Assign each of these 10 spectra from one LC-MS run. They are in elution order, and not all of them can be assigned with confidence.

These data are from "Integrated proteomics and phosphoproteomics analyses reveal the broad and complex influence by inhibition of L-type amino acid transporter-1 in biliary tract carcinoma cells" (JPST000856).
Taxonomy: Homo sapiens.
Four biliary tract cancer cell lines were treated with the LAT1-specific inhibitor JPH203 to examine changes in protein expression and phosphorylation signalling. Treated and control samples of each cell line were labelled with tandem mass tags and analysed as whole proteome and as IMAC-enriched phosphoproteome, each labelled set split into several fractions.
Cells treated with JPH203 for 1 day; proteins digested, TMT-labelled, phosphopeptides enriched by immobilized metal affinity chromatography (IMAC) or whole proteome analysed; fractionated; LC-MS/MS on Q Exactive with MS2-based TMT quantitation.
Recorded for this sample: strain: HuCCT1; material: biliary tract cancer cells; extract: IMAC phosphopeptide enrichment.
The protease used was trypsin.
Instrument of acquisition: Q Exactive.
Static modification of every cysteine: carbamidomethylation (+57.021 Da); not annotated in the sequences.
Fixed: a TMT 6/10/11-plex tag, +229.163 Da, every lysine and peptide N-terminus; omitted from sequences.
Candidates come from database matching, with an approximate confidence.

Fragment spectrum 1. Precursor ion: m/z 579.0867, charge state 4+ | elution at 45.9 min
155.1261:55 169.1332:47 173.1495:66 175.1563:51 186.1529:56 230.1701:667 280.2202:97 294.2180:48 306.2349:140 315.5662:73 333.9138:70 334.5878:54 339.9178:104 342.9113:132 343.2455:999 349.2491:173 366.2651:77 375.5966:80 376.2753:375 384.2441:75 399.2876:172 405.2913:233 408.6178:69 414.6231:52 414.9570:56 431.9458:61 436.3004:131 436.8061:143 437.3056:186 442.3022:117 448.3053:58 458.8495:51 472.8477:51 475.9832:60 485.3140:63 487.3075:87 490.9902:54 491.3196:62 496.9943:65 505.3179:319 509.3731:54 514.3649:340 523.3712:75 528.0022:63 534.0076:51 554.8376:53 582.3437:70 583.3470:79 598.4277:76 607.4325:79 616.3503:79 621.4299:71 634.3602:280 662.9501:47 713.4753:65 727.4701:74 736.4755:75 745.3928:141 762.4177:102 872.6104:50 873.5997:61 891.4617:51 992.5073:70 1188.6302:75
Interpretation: KKT[+79.9663]PVTEQEEK - confident
What each peak is:
155.1261 55 none
169.1332 47 none
173.1495 66 none
175.1563 51 none
186.1529 56 none
230.1701 667 whole tag
280.2202 97 none
294.2180 48 b(1) 2+
306.2349 140 none
315.5662 73 b(2) 3+
333.9138 70 none
334.5878 54 none
339.9178 104 none
342.9113 132 none
343.2455 999 none
349.2491 173 none
366.2651 77 none
375.5966 80 none
376.2753 375 y(1)
384.2441 75 none
399.2876 172 none
405.2913 233 none
408.6178 69 none
414.6231 52 none
414.9570 56 none
431.9458 61 none
436.3004 131 none
436.8061 143 none
437.3056 186 none
442.3022 117 none
448.3053 58 none
458.8495 51 none
472.8477 51 b(2) 2+
475.9832 60 none
485.3140 63 none
487.3075 87 y(2)-H2O
490.9902 54 none
491.3196 62 none
496.9943 65 none
505.3179 319 y(2)
509.3731 54 none
514.3649 340 b(3)-H3PO4 2+
523.3712 75 none
528.0022 63 none
534.0076 51 none
554.8376 53 b(3)-NH3 2+
582.3437 70 none
583.3470 79 none
598.4277 76 none
607.4325 79 none
616.3503 79 y(3)-H2O
621.4299 71 none
634.3602 280 y(3)
662.9501 47 b(6)-H3PO4 2+
713.4753 65 none
727.4701 74 b(7)-H3PO4 2+
736.4755 75 none
745.3928 141 y(4)-NH3
762.4177 102 y(4)
872.6104 50 none
873.5997 61 none
891.4617 51 y(5)
992.5073 70 y(6)
1188.6302 75 y(8)

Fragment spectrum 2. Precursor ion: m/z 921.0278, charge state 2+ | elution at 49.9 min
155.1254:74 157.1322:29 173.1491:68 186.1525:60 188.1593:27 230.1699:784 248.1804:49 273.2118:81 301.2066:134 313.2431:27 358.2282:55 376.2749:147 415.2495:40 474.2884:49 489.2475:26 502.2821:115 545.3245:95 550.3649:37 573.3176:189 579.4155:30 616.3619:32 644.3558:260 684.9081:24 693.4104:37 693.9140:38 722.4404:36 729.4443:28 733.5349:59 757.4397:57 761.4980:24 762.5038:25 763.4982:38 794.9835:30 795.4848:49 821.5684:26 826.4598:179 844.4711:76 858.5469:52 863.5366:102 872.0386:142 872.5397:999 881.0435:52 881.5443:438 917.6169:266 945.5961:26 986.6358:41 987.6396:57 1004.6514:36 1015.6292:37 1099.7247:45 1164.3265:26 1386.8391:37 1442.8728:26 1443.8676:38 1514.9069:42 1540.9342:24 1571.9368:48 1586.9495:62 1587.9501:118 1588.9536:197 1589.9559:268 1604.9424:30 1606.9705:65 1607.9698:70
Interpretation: AGGSAALS[+79.9663]PSKK - fairly confident
What each peak is:
155.1254 74 none
157.1322 29 none
173.1491 68 none
186.1525 60 none
188.1593 27 none
230.1699 784 whole tag
248.1804 49 none
273.2118 81 a(1)
301.2066 134 b(1)
313.2431 27 none
358.2282 55 b(2)
376.2749 147 y(1)
415.2495 40 b(3)
474.2884 49 a(4)
489.2475 26 none
502.2821 115 b(4)
545.3245 95 a(5)
550.3649 37 y(6)-H3PO4 2+
573.3176 189 b(5)
579.4155 30 none
616.3619 32 a(6)
644.3558 260 b(6)
684.9081 24 none
693.4104 37 none
693.9140 38 none
722.4404 36 none
729.4443 28 a(7)
733.5349 59 y(2)
757.4397 57 b(7)
761.4980 24 none
762.5038 25 none
763.4982 38 none
794.9835 30 none
795.4848 49 none
821.5684 26 none
826.4598 179 b(8)-H3PO4
844.4711 76 none
858.5469 52 none
863.5366 102 none
872.0386 142 precursor-H3PO4 2+
872.5397 999 none
881.0435 52 none
881.5443 438 none
917.6169 266 y(4)
945.5961 26 none
986.6358 41 y(5)-H3PO4
987.6396 57 none
1004.6514 36 none
1015.6292 37 none
1099.7247 45 y(6)-H3PO4
1164.3265 26 none
1386.8391 37 none
1442.8728 26 y(11)-H3PO4
1443.8676 38 y(11)-H3PO4 13C
1514.9069 42 none
1540.9342 24 none
1571.9368 48 none
1586.9495 62 none
1587.9501 118 none
1588.9536 197 none
1589.9559 268 none
1604.9424 30 none
1606.9705 65 none
1607.9698 70 none

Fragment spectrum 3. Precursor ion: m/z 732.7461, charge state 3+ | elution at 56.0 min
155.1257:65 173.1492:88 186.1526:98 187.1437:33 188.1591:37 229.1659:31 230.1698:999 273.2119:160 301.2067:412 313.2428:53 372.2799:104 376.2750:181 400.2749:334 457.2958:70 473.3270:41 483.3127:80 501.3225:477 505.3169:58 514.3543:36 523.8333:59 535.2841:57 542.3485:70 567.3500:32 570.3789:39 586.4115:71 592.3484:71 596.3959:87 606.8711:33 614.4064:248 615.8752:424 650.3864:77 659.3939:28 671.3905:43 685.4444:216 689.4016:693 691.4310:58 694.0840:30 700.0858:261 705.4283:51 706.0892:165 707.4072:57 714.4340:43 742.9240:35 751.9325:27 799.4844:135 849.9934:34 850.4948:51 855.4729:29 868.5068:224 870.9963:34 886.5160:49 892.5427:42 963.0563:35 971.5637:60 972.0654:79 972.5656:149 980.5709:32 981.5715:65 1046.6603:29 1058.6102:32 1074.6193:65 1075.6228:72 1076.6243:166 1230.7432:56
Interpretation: AVTIANS[+79.9663]PSKPSEK - confident
What each peak is:
155.1257 65 none
173.1492 88 none
186.1526 98 none
187.1437 33 none
188.1591 37 none
229.1659 31 none
230.1698 999 whole tag
273.2119 160 a(1)
301.2067 412 b(1)
313.2428 53 none
372.2799 104 a(2)
376.2750 181 y(1)
400.2749 334 b(2)
457.2958 70 none
473.3270 41 a(3)
483.3127 80 b(3)-H2O
501.3225 477 b(3)
505.3169 58 y(2)
514.3543 36 none
523.8333 59 y(5) 2+
535.2841 57 none
542.3485 70 PSK internal
567.3500 32 y(6) 2+
570.3789 39 none
586.4115 71 a(4)
592.3484 71 y(3)
596.3959 87 b(4)-H2O
606.8711 33 y(7)-H2O 2+
614.4064 248 b(4)
615.8752 424 y(7) 2+
650.3864 77 y(8)-H3PO4 2+
659.3939 28 none
671.3905 43 y(4)-H2O
685.4444 216 b(5)
689.4016 693 y(4)
691.4310 58 none
694.0840 30 none
700.0858 261 precursor-H3PO4 3+
705.4283 51 b(10)-H3PO4 2+
706.0892 165 none
707.4072 57 y(9)-H3PO4 2+
714.4340 43 none
742.9240 35 y(10)-H3PO4 2+
751.9325 27 none
799.4844 135 b(6)
849.9934 34 y(12)-H3PO4 2+
850.4948 51 y(12)-H3PO4 2+ 13C
855.4729 29 PSKPSE internal
868.5068 224 b(7)-H3PO4
870.9963 34 none
886.5160 49 none
892.5427 42 none
963.0563 35 none
971.5637 60 none
972.0654 79 none
972.5656 149 none
980.5709 32 none
981.5715 65 none
1046.6603 29 y(5)
1058.6102 32 none
1074.6193 65 none
1075.6228 72 none
1076.6243 166 none
1230.7432 56 y(7)

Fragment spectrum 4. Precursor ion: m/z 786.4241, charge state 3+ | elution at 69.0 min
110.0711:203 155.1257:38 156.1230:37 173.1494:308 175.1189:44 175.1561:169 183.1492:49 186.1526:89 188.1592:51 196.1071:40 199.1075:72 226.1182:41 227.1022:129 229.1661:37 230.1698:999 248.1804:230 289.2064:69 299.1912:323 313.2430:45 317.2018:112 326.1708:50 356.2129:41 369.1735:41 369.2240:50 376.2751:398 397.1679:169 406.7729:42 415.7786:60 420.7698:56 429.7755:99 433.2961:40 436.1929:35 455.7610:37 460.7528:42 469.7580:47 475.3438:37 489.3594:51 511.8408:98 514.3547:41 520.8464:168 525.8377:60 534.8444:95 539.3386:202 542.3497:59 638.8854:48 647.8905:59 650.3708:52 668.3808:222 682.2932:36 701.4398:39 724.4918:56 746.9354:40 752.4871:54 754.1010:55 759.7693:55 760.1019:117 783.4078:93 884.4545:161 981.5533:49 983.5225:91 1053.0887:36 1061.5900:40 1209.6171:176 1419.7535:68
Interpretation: S[+79.9663]PSKPLPEVTDEYK - fairly confident
What each peak is:
110.0711 203 none
155.1257 38 none
156.1230 37 none
173.1494 308 none
175.1189 44 none
175.1561 169 none
183.1492 49 none
186.1526 89 none
188.1592 51 none
196.1071 40 none
199.1075 72 none
226.1182 41 none
227.1022 129 none
229.1661 37 none
230.1698 999 whole tag
248.1804 230 none
289.2064 69 none
299.1912 323 none
313.2430 45 none
317.2018 112 none
326.1708 50 PEV internal
356.2129 41 none
369.1735 41 a(1)
369.2240 50 none
376.2751 398 y(1)
397.1679 169 b(1)
406.7729 42 none
415.7786 60 none
420.7698 56 b(4)-H3PO4 2+
429.7755 99 none
433.2961 40 none
436.1929 35 none
455.7610 37 none
460.7528 42 b(4)-H2O 2+
469.7580 47 b(4) 2+
475.3438 37 none
489.3594 51 none
511.8408 98 none
514.3547 41 none
520.8464 168 none
525.8377 60 b(6)-H3PO4 2+
534.8444 95 none
539.3386 202 y(2)
542.3497 59 PSK internal
638.8854 48 b(8)-H3PO4 2+
647.8905 59 none
650.3708 52 y(3)-H2O
668.3808 222 y(3)
682.2932 36 none
701.4398 39 none
724.4918 56 none
746.9354 40 none
752.4871 54 PSKPL internal
754.1010 55 none
759.7693 55 none
760.1019 117 none
783.4078 93 y(4)
884.4545 161 y(5)
981.5533 49 none
983.5225 91 y(6)
1053.0887 36 none
1061.5900 40 none
1209.6171 176 y(8)
1419.7535 68 y(10)

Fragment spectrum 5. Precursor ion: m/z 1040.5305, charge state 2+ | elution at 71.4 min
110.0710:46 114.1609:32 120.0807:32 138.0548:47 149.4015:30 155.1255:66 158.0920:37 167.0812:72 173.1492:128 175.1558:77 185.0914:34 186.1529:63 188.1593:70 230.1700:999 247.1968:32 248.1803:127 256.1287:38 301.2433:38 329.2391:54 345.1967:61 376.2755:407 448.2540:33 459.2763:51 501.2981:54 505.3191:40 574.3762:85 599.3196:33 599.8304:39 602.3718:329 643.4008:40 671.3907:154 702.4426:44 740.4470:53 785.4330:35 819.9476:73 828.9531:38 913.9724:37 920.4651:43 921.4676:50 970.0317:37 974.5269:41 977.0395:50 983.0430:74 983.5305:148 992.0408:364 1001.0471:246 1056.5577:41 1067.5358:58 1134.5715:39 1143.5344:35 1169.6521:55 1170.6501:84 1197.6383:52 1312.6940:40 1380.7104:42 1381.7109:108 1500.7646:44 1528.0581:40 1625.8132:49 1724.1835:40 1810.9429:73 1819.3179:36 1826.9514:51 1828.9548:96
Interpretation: DRTTSFFLNS[+79.9663]PEK - confident
What each peak is:
110.0710 46 none
114.1609 32 none
120.0807 32 imm(F)
138.0548 47 none
149.4015 30 none
155.1255 66 none
158.0920 37 none
167.0812 72 none
173.1492 128 none
175.1558 77 none
185.0914 34 none
186.1529 63 none
188.1593 70 none
230.1700 999 whole tag
247.1968 32 none
248.1803 127 none
256.1287 38 none
301.2433 38 none
329.2391 54 none
345.1967 61 b(1)
376.2755 407 y(1)
448.2540 33 none
459.2763 51 none
501.2981 54 b(2)
505.3191 40 y(2)
574.3762 85 none
599.3196 33 b(8) 2+
599.8304 39 none
602.3718 329 y(3)
643.4008 40 none
671.3907 154 y(4)-H3PO4
702.4426 44 none
740.4470 53 none
785.4330 35 y(5)-H3PO4
819.9476 73 none
828.9531 38 none
913.9724 37 none
920.4651 43 b(6)-NH3
921.4676 50 b(6)-NH3 13C
970.0317 37 none
974.5269 41 none
977.0395 50 none
983.0430 74 none
983.5305 148 none
992.0408 364 none
1001.0471 246 none
1056.5577 41 none
1067.5358 58 b(7)-NH3
1134.5715 39 none
1143.5344 35 none
1169.6521 55 a(8)
1170.6501 84 none
1197.6383 52 b(8)
1312.6940 40 none
1380.7104 42 b(10)-H3PO4
1381.7109 108 none
1500.7646 44 none
1528.0581 40 none
1625.8132 49 none
1724.1835 40 none
1810.9429 73 none
1819.3179 36 none
1826.9514 51 none
1828.9548 96 none

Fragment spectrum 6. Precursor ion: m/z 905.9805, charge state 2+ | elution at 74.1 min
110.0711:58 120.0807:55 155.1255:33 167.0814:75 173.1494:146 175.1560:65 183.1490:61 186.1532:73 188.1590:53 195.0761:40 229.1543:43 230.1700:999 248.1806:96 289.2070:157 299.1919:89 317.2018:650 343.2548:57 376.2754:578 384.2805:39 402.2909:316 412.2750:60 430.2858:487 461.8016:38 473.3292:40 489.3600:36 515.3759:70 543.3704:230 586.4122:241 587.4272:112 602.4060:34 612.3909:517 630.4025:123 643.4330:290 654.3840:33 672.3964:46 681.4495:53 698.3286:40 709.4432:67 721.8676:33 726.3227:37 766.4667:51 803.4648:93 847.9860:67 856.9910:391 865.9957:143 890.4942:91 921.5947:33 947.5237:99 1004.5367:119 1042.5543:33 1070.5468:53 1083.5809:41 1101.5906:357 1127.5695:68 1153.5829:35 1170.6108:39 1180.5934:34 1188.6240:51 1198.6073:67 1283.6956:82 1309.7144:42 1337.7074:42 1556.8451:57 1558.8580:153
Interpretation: SILS[+79.9663]PGGSCGPIK - confident
What each peak is:
110.0711 58 none
120.0807 55 none
155.1255 33 none
167.0814 75 none
173.1494 146 none
175.1560 65 none
183.1490 61 none
186.1532 73 none
188.1590 53 none
195.0761 40 none
229.1543 43 none
230.1700 999 whole tag
248.1806 96 none
289.2070 157 a(1)
299.1919 89 none
317.2018 650 b(1)
343.2548 57 none
376.2754 578 y(1)
384.2805 39 none
402.2909 316 a(2)
412.2750 60 b(2)-H2O
430.2858 487 b(2)
461.8016 38 none
473.3292 40 none
489.3600 36 y(2)
515.3759 70 a(3)
543.3704 230 b(3)
586.4122 241 y(3)
587.4272 112 none
602.4060 34 none
612.3909 517 b(4)-H3PO4
630.4025 123 none
643.4330 290 y(4)
654.3840 33 none
672.3964 46 none
681.4495 53 none
698.3286 40 none
709.4432 67 b(5)-H3PO4
721.8676 33 none
726.3227 37 none
766.4667 51 b(6)-H3PO4
803.4648 93 y(5)
847.9860 67 none
856.9910 391 precursor-H3PO4 2+
865.9957 143 none
890.4942 91 y(6)
921.5947 33 none
947.5237 99 y(7)
1004.5367 119 y(8)
1042.5543 33 none
1070.5468 53 b(9)-H3PO4
1083.5809 41 y(9)-H2O
1101.5906 357 y(9)
1127.5695 68 b(10)-H3PO4
1153.5829 35 none
1170.6108 39 y(10)-H3PO4
1180.5934 34 none
1188.6240 51 none
1198.6073 67 none
1283.6956 82 y(11)-H3PO4
1309.7144 42 none
1337.7074 42 b(12)-H3PO4
1556.8451 57 none
1558.8580 153 none

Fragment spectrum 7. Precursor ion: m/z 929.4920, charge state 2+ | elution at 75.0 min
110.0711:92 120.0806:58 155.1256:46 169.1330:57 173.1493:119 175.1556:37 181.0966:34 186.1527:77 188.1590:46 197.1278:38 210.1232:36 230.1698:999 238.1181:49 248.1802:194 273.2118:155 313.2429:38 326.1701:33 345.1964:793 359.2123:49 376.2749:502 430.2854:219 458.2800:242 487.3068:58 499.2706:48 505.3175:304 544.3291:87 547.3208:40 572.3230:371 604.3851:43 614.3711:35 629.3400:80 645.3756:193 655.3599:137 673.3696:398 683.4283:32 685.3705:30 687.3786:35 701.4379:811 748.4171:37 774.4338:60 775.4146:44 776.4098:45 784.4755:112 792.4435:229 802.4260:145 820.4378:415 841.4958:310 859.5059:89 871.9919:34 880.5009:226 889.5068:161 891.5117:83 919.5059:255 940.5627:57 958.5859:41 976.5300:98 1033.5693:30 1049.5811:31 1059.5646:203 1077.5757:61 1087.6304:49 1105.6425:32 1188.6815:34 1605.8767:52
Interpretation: DINTFVGT[+79.9663]PVEK - confident
What each peak is:
110.0711 92 none
120.0806 58 imm(F)
155.1256 46 none
169.1330 57 PV-CO internal
173.1493 119 none
175.1556 37 none
181.0966 34 none
186.1527 77 none
188.1590 46 none
197.1278 38 PV internal
210.1232 36 none
230.1698 999 whole tag
238.1181 49 none
248.1802 194 none
273.2118 155 none
313.2429 38 none
326.1701 33 PVE internal
345.1964 793 b(1)
359.2123 49 none
376.2749 502 y(1)
430.2854 219 a(2)
458.2800 242 b(2)
487.3068 58 y(2)-H2O
499.2706 48 none
505.3175 304 y(2)
544.3291 87 a(3)
547.3208 40 none
572.3230 371 b(3)
604.3851 43 y(3)
614.3711 35 none
629.3400 80 none
645.3756 193 a(4)
655.3599 137 b(4)-H2O
673.3696 398 b(4)
683.4283 32 y(4)-H2O
685.3705 30 none
687.3786 35 none
701.4379 811 y(4)
748.4171 37 none
774.4338 60 none
775.4146 44 none
776.4098 45 none
784.4755 112 y(5)-H3PO4
792.4435 229 a(5)
802.4260 145 b(5)-H2O
820.4378 415 b(5)
841.4958 310 y(6)-H3PO4
859.5059 89 none
871.9919 34 none
880.5009 226 precursor-H3PO4 2+
889.5068 161 none
891.5117 83 a(6)
919.5059 255 b(6)
940.5627 57 y(7)-H3PO4
958.5859 41 none
976.5300 98 b(7)
1033.5693 30 none
1049.5811 31 none
1059.5646 203 b(8)-H3PO4
1077.5757 61 none
1087.6304 49 y(8)-H3PO4
1105.6425 32 none
1188.6815 34 y(9)-H3PO4
1605.8767 52 none

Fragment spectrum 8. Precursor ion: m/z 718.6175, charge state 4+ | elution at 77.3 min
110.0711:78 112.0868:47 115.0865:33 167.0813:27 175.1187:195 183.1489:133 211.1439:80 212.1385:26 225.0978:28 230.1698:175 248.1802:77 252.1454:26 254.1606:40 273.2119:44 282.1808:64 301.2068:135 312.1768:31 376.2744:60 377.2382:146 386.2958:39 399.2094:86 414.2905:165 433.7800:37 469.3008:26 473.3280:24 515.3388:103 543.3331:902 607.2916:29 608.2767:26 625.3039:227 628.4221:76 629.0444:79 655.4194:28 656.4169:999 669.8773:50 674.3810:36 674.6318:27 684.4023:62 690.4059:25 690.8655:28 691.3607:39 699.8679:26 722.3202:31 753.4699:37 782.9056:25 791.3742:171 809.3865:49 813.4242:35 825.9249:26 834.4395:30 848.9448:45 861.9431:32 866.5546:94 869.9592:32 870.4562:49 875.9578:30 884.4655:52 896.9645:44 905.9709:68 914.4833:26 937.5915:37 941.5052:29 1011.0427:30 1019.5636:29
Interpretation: ALELPLAAS[+79.9663]SIPRPRT[+79.9663]PSPESHR - doubtful; ALELPLAASSIPRPRT[+79.9663]PS[+79.9663]PESHR - doubtful; ALELPLAAS[+79.9663]SIPRPRTPS[+79.9663]PESHR - doubtful; ALELPLAASS[+79.9663]IPRPRT[+79.9663]PSPESHR - doubtful
What each peak is (best match):
110.0711 78 imm(H)
112.0868 47 imm(R-NH3)
115.0865 33 none
167.0813 27 none
175.1187 195 y(1)
183.1489 133 LP-CO internal
211.1439 80 LP internal
212.1385 26 none
225.0978 28 SH internal
230.1698 175 whole tag
248.1802 77 none
252.1454 26 none
254.1606 40 PR internal
273.2119 44 a(1)
282.1808 64 PLA internal
301.2068 135 b(1)
312.1768 31 y(2)
376.2744 60 none
377.2382 146 none
386.2958 39 a(2)
399.2094 86 y(3)
414.2905 165 b(2)
433.7800 37 none
469.3008 26 none
473.3280 24 none
515.3388 103 a(3)
543.3331 902 b(3)
607.2916 29 y(5)-H2O
608.2767 26 y(5)-NH3
625.3039 227 y(5)
628.4221 76 a(4)
629.0444 79 none
655.4194 28 none
656.4169 999 b(4)
669.8773 50 none
674.3810 36 none
674.6318 27 none
684.4023 62 none
690.4059 25 none
690.8655 28 none
691.3607 39 none
699.8679 26 y(12)-H3PO4 2+
722.3202 31 none
753.4699 37 b(5)
782.9056 25 none
791.3742 171 y(7)-H2O
809.3865 49 y(7)
813.4242 35 none
825.9249 26 none
834.4395 30 none
848.9448 45 none
861.9431 32 none
866.5546 94 b(6)
869.9592 32 none
870.4562 49 none
875.9578 30 none
884.4655 52 none
896.9645 44 none
905.9709 68 none
914.4833 26 none
937.5915 37 b(7)
941.5052 29 none
1011.0427 30 none
1019.5636 29 none

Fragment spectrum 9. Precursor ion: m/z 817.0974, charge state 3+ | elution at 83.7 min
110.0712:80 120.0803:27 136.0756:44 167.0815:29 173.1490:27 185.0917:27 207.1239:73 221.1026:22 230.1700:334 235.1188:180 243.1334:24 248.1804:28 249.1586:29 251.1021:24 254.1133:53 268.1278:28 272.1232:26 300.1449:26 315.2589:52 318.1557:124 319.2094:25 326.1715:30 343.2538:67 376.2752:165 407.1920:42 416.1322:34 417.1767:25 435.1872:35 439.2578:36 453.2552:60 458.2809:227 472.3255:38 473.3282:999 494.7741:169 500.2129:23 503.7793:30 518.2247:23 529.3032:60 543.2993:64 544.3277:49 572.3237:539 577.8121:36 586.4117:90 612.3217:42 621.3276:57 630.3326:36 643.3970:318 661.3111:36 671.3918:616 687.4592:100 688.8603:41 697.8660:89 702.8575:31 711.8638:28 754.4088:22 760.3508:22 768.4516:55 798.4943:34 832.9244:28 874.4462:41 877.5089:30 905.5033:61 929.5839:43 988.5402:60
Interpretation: LDNVPHT[+79.9663]PSSYIETLPK - confident
What each peak is:
110.0712 80 imm(H)
120.0803 27 none
136.0756 44 imm(Y)
167.0815 29 PS-H2O internal
173.1490 27 none
185.0917 27 PS internal
207.1239 73 PH-CO internal
221.1026 22 none
230.1700 334 whole tag
235.1188 180 PH internal
243.1334 24 IE internal
248.1804 28 none
249.1586 29 none
251.1021 24 SY internal
254.1133 53 PSS-H2O internal
268.1278 28 none
272.1232 26 PSS internal
300.1449 26 none
315.2589 52 a(1)
318.1557 124 none
319.2094 25 none
326.1715 30 none
343.2538 67 b(1)
376.2752 165 y(1)
407.1920 42 none
416.1322 34 PHT[+79.9663] internal
417.1767 25 none
435.1872 35 PSSY internal
439.2578 36 none
453.2552 60 b(6) 2+
458.2809 227 b(2)
472.3255 38 none
473.3282 999 y(2)
494.7741 169 b(7)-H3PO4 2+
500.2129 23 none
503.7793 30 none
518.2247 23 none
529.3032 60 none
543.2993 64 b(8)-H3PO4 2+
544.3277 49 a(3)
572.3237 539 b(3)
577.8121 36 none
586.4117 90 y(3)
612.3217 42 none
621.3276 57 none
630.3326 36 b(10)-H3PO4 2+
643.3970 318 a(4)
661.3111 36 none
671.3918 616 b(4)
687.4592 100 y(4)
688.8603 41 none
697.8660 89 none
702.8575 31 none
711.8638 28 b(11)-H3PO4 2+
754.4088 22 none
760.3508 22 none
768.4516 55 b(5)
798.4943 34 y(5)-H2O
832.9244 28 b(13)-H3PO4 2+
874.4462 41 none
877.5089 30 a(6)
905.5033 61 b(6)
929.5839 43 y(6)
988.5402 60 b(7)-H3PO4

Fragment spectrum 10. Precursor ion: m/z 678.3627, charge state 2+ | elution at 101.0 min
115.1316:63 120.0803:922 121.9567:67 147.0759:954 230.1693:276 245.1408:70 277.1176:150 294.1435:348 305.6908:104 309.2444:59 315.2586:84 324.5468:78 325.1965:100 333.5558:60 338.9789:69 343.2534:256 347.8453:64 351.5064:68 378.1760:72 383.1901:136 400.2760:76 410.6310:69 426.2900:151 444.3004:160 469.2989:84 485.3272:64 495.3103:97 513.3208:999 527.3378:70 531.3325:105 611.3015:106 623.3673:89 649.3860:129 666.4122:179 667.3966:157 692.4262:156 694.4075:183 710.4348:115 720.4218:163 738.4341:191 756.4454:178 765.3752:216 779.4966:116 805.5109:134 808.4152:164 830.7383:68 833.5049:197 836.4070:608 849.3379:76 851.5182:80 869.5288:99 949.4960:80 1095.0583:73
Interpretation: LTS[+79.9663]PGALLFQ - fairly confident
What each peak is:
115.1316 63 none
120.0803 922 imm(F)
121.9567 67 none
147.0759 954 y(1)
230.1693 276 whole tag
245.1408 70 none
277.1176 150 y(2)-NH3
294.1435 348 y(2)
305.6908 104 none
309.2444 59 none
315.2586 84 a(1)
324.5468 78 none
325.1965 100 none
333.5558 60 none
338.9789 69 none
343.2534 256 b(1)
347.8453 64 none
351.5064 68 none
378.1760 72 none
383.1901 136 none
400.2760 76 none
410.6310 69 none
426.2900 151 b(2)-H2O
444.3004 160 b(2)
469.2989 84 none
485.3272 64 none
495.3103 97 none
513.3208 999 b(3)-H3PO4
527.3378 70 none
531.3325 105 none
611.3015 106 b(3)
623.3673 89 none
649.3860 129 none
666.4122 179 none
667.3966 157 b(5)-H3PO4
692.4262 156 none
694.4075 183 none
710.4348 115 none
720.4218 163 none
738.4341 191 b(6)-H3PO4
756.4454 178 none
765.3752 216 b(5)
779.4966 116 none
805.5109 134 none
808.4152 164 a(6)
830.7383 68 none
833.5049 197 none
836.4070 608 b(6)
849.3379 76 none
851.5182 80 b(7)-H3PO4
869.5288 99 none
949.4960 80 b(7)
1095.0583 73 none